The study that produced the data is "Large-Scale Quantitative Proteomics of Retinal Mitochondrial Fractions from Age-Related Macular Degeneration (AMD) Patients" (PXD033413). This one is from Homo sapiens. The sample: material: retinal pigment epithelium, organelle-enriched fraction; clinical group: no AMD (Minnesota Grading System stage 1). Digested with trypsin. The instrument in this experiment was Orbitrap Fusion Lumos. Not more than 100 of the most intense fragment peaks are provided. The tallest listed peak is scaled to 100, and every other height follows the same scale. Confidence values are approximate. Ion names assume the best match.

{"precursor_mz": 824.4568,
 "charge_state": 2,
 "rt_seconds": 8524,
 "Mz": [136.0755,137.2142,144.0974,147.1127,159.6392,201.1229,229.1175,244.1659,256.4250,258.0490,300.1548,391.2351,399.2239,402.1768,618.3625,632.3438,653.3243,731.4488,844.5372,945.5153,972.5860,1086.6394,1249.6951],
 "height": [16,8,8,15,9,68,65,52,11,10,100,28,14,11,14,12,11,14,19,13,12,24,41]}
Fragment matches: 147.1127 (y1 +K), 244.1659 (y2 +P), 391.2351 (y3 +F), 618.3625 (y5 +NI), 731.4488 (y6 +L), 844.5372 (y7 +L), 972.5860 (y8 +Q), 1086.6394 (y9 +N), 1249.6951 (y10 +Y), 229.1175 (b2 +DL), 300.1548 (b3 +A), 399.2239 (b4 +V), 201.1229 (a2), 136.0755 (imm Y)
Candidate: DLAVYNQLLNIFPK
Match probability: 99%
Calculated mass: 1646.9032 Da | Precursor mass error: -2.5 ppm | Explained intensity: 84% | Taxon: Homo sapiens | Residues the ladder does not order: D1-L2, N10-I11